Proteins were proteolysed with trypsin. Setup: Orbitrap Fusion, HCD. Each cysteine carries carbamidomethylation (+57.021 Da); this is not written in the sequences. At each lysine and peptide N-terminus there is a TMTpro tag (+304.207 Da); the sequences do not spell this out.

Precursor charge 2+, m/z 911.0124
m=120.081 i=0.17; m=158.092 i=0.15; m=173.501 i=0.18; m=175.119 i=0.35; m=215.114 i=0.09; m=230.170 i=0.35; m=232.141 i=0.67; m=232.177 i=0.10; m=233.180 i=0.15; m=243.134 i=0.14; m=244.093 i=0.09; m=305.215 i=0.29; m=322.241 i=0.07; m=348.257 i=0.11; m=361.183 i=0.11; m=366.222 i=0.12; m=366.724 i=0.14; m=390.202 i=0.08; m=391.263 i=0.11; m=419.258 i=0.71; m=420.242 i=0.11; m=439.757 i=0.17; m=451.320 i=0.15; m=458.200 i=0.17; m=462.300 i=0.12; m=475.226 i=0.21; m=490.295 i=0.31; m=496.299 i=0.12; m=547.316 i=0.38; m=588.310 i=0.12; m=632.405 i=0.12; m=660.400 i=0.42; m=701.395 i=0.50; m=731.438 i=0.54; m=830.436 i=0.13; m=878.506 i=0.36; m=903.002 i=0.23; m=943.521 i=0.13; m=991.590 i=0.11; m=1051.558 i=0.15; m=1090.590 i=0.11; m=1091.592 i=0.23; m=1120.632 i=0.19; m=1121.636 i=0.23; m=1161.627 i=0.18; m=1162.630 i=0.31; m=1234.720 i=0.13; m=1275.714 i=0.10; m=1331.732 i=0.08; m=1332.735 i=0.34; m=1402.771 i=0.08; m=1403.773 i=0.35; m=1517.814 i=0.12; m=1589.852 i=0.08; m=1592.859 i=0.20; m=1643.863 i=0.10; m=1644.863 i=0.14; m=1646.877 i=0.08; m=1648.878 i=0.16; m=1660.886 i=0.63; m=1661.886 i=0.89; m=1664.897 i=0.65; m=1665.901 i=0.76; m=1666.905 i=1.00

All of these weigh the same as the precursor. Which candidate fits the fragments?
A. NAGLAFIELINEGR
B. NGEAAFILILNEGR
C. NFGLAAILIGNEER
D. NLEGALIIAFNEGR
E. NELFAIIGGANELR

Selected: A, NAGLAFIELINEGR.

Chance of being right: 0.99
Explained peaks:
175.119	y1
232.141	y2
361.183	y3
475.226	y4
588.310	y5
701.395	y6
830.436	y7
943.521	y8
1090.590	y9
1161.627	y10
1331.732	y12
1402.771	y13
419.258	b1
490.295	b2
547.316	b3
660.400	b4
731.438	b5
878.506	b6
991.590	b7
1120.632	b8
158.092	y1-NH3
215.114	y2-NH3
458.200	y4-NH3
391.263	a1
462.300	a2
632.405	a4
243.134	internal IE
244.093	internal NE
390.202	internal FIE
120.081	Imm-F
305.215	intact tag
1121.636	b8 iso1